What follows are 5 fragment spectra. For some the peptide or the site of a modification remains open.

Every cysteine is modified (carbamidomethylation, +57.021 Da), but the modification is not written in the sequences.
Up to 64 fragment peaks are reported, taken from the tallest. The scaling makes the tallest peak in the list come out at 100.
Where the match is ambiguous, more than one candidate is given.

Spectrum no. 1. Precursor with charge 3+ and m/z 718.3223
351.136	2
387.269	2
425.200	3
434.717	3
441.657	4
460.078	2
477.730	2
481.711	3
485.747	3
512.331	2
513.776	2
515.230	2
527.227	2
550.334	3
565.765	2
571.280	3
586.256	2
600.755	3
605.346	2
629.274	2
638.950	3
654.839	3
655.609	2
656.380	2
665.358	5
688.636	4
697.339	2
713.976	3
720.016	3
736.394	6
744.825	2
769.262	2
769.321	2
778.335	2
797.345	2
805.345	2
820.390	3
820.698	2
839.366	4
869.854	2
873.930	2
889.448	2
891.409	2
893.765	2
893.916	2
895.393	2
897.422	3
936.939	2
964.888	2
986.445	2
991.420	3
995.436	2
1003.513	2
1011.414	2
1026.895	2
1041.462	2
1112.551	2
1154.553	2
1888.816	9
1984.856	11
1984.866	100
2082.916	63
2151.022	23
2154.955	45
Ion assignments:
387.269  y3
527.227  b5
550.334  y4
665.358  y5
736.394  y6
805.345  y13-NH3++
1011.414  b9-H2O
1041.462  y17++
1984.866  y16
Best candidate: APPTCREGCVCEADYVLR
How sure: very likely, 90%

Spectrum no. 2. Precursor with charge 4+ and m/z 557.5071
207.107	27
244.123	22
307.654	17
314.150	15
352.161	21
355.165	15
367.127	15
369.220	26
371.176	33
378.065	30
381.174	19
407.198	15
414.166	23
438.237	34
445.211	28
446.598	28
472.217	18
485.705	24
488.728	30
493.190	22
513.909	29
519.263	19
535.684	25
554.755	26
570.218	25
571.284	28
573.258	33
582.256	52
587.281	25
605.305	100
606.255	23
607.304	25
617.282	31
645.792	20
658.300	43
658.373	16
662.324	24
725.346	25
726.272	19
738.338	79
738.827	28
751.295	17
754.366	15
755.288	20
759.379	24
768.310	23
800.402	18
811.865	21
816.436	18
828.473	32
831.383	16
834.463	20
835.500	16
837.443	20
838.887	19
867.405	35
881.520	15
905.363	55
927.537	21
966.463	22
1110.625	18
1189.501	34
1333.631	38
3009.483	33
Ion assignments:
352.161  int(DHV)
472.217  int(WGLD)
519.263  y9++
605.305  y5
738.338  b12++
751.295  b6-NH3
768.310  b6
811.865  b13++
867.405  y7
905.363  b7
Best candidate: HEEEKDHVWGLDFSSFHK
How sure: very likely, 90%

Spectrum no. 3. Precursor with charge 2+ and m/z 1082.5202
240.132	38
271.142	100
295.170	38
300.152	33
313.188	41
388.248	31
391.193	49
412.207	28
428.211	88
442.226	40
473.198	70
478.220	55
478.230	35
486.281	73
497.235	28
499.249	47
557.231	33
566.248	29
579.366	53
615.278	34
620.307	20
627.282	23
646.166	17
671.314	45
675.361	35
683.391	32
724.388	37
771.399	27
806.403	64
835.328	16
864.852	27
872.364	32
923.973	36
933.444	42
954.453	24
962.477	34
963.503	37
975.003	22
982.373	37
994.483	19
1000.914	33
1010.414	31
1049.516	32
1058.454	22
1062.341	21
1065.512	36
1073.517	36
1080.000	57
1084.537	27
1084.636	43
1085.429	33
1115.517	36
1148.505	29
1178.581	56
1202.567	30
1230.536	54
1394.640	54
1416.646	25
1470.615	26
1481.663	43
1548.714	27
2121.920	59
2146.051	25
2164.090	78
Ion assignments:
300.152  b3
313.188  int(LAQ)
391.193  y3
428.211  b4
478.230  y4
499.249  b5
806.403  y7
962.477  y9
1049.516  y10
1073.517  parent-H2O++
1115.517  b11
1178.581  y11
1202.567  b12
1394.640  y13
1481.663  y14
Best candidate: DLAQAALSDTESGVQLSSSER
How sure: near certain, 99%

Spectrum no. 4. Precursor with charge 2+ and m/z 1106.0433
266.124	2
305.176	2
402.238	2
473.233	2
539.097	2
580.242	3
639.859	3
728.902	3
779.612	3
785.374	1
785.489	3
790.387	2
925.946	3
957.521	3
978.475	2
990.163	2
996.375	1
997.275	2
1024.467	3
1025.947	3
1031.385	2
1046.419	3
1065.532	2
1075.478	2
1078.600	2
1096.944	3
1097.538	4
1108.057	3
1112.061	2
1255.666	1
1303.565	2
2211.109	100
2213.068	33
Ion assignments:
402.238  y3
580.242  b6
957.521  y9
1097.538  parent-NH3++
Best candidate: GAQADHFTESPLSPGSQVQVR
How sure: toss-up, 60%

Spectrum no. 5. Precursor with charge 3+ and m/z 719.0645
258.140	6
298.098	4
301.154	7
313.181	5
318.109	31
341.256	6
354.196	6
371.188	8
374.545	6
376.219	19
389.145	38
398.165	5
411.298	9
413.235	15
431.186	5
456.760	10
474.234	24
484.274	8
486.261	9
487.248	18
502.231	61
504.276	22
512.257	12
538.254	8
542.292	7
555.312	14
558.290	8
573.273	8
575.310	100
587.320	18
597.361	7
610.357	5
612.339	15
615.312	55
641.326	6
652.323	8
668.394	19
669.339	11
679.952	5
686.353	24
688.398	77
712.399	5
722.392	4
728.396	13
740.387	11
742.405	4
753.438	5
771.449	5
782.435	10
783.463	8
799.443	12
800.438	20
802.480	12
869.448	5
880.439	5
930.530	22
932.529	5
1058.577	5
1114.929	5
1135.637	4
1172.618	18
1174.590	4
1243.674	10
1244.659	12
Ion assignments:
258.140  y2-NH3
318.109  b3
371.188  int(QEL)
376.219  y3
389.145  b4
413.235  int(DAII)
456.760  y8-H2O++
474.234  a5
484.274  int(QELL)
486.261  y4-H2O
487.248  y4-NH3
502.231  b5
504.276  y4
558.290  y5-NH3
575.310  y5
587.320  a6
615.312  b6
688.398  y6
728.396  b7
783.463  y7-H2O
799.443  b8
930.530  y8
1058.577  y9
1172.618  y11
1243.674  y12
Best candidate: MADAIILAIAGGQELLAQTQK
How sure: near certain, 99%

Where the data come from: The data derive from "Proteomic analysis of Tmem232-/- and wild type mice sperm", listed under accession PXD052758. Sample origin: Mus musculus. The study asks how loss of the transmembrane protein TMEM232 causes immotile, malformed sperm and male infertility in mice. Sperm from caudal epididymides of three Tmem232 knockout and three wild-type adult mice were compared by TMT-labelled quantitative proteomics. Protein cleavage by trypsin. Instrument | timsTOF Pro. Fragment m/z values are singly charged equivalents where a charge could be assigned, and as recorded otherwise.